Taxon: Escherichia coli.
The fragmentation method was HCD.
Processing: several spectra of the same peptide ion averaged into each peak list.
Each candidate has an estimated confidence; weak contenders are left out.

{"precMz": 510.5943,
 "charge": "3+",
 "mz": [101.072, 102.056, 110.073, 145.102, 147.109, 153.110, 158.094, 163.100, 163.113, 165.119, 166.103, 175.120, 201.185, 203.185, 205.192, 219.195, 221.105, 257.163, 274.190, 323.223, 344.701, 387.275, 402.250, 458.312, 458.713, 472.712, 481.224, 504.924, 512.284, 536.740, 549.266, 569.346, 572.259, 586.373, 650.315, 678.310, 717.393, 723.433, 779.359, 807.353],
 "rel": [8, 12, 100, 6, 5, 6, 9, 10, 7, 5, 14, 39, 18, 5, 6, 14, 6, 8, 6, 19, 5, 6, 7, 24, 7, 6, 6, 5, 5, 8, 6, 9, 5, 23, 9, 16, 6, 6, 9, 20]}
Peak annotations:
101.072: Q immonium
102.056: E immonium
110.073: H immonium
158.094: y1-NH3
175.120: y1
257.163: y2-NH3
274.190: y2
387.275: y3
458.312: y4
472.712: b5^2
504.924: prec-NH3^3
536.740: b6^2
549.266: b2
569.346: y5-NH3
572.259: b7^2
586.373: y5
650.315: a3
678.310: b3
723.433: y6
779.359: a4
807.353: b4
Possible identities:
* (itraq8)-C(pyrocam)TEEHQAIVR: almost certain
PTMs: an iTRAQ 8-plex tag on the N-terminus and cyclised carbamidomethylation on C1
Bonds covered: 8 of 9
From protein: Uncharacterized protein YggL (yggL, P38521)
Protein positions: 77-86
Species: Escherichia coli